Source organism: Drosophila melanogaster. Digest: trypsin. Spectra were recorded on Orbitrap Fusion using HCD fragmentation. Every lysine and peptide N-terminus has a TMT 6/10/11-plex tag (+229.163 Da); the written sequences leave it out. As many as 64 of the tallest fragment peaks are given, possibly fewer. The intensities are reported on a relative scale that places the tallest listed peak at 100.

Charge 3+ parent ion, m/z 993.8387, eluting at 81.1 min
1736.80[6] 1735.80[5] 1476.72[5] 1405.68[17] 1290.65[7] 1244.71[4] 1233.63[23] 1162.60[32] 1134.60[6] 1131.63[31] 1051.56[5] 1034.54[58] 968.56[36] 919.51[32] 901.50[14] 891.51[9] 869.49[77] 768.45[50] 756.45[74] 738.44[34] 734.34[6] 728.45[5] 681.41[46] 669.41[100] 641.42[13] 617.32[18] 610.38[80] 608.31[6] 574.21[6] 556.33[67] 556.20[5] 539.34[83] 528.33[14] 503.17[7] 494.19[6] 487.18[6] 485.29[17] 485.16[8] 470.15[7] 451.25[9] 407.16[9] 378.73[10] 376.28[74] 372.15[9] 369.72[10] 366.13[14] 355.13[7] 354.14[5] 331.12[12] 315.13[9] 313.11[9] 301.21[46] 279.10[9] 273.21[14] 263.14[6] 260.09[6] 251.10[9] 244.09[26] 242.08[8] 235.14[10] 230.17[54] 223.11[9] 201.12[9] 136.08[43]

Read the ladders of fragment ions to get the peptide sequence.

Neutral mass 2978.494 Da (precursor m/z 993.8387, 3+).

The y ions, taken from the C-terminus, build up from water plus a proton (19.018):
y1 376.28: +357.26 = K(+229.16)
y2 539.34: +163.06 = Y
y3 610.38: +71.04 = A
y4 681.41: +71.03 = A
y5 768.45: +87.04 = S
y6 869.49: +101.04 = T
y7 968.56: +99.07 = V
y8 1131.63: +163.07 = Y
y9 1244.71: +113.08 = L/I
Taking the last y ion from MH+ leaves 1734.79 = a gap (residues unknown)

b series read N-terminus first; origin at a proton (1.007):
b1 301.21: +300.20 = A with the terminal +229.16
b3 485.29: +184.08 = maybe P + S; order not shown
b4 556.33: +71.04 = A
b5 669.41: +113.08 = L/I
b6 756.45: +87.04 = S
b7 919.51: +163.06 = Y
b8 1034.54: +115.03 = D
b9 1162.60: +128.06 = Q
b10 1233.63: +71.03 = A
b11 1290.65: +57.02 = G
b12 1405.68: +115.03 = D
b13 1476.72: +71.04 = A
b ion 1735.80: +259.08 = maybe M + Q; order not shown

Partial sequence: A[gap 184.08]ALSYDQAGDA[gap 259.08]LYVTSAAYK. Any L could be I.

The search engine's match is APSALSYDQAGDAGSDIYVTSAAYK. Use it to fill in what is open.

PS weighs 184.085, for the gap of 184.08.
GSD weighs 259.080, for the gap of 259.08.
The peptide's calculated mass is 2978.491 Da.

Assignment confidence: confident, 99%
Fragment ions: 136.08: Imm-Y, 201.12: int. LS, 223.11: int. SY-CO, 230.17: whole tag, 235.14: int. YV-CO, 242.08: int. GSD-H2O, 244.09: int. DQ, 251.10: int. SY, 260.09: int. GSD, 263.14: int. YV, 273.21: a1, 279.10: int. YD, 301.21: b1, 315.13: int. DQA, 331.12: int. DAGS, 366.13: int. SYD, 372.15: int. DQAG, 376.28: y1, 407.16: int. YDQ, 485.29: b3, 494.19: int. SYDQ, 528.33: a4, 539.34: y2, 556.33: b4, 610.38: y3, 641.42: a5, 669.41: b5, 681.41: y4, 728.45: a6, 738.44: b6-H2O, 756.45: b6, 768.45: y5, 869.49: y6, 891.51: a7, 901.50: b7-H2O, 919.51: b7, 968.56: y7, 1034.54: b8, 1131.63: y8, 1134.60: a9, 1162.60: b9, 1233.63: b10, 1244.71: y9, 1290.65: b11, 1405.68: b12, 1476.72: b13, 1735.80: b16, 1736.80: b16 13C